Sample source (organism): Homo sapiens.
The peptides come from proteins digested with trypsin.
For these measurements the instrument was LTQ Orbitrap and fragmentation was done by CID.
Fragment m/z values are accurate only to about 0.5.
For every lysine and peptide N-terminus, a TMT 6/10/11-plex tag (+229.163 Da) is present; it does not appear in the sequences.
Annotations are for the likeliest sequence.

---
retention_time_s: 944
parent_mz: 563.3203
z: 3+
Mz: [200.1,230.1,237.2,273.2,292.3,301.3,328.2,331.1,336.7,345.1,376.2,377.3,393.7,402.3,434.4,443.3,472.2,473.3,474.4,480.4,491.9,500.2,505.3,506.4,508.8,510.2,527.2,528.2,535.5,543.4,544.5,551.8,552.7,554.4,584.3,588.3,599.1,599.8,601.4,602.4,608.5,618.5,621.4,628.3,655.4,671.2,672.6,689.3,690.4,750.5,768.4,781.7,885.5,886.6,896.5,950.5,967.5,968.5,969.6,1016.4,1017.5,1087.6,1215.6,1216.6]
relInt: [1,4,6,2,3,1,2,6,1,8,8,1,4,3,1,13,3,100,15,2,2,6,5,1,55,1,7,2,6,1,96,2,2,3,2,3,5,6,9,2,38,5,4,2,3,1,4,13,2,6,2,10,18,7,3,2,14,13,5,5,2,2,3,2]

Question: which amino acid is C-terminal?
K, lysine.

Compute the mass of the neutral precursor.
A neutral mass of 1686.939 Da follows from (m/z − 1.00728) × 3.

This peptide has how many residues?
Residues: 11.

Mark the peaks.
y2(2+) 237.2, a1 331.1, b4(2+) 345.1, y1 376.2, y1 13C 377.3, y5(2+) 402.3, b6(2+) 443.3, y2 473.3, y2 13C 474.4, b7(2+) 508.8, b8(2+) 544.5, b3 588.3, y3 601.4, y3 13C 602.4, b9(2+) 608.5, y4-NH3 655.4, b4 689.3, b4 13C 690.4, b5-H2O 768.4, b6 885.5, b6 13C 886.6, b7 1016.4, b7 13C 1017.5, b8 1087.6, b9 1215.6, b9 13C 1216.6

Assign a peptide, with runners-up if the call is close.
ETQTPVMAQPK
Confidence in the match: very strong

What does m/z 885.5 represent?
Ion: b6. m/z: 885.5. Corresponds to the first 6 residues (ETQTPV), charge 1+.

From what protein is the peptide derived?
Cytoplasmic dynein 1 intermediate chain 2 (DYNC1I2, Q13409), residues 159 to 169.

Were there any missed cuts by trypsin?
Zero.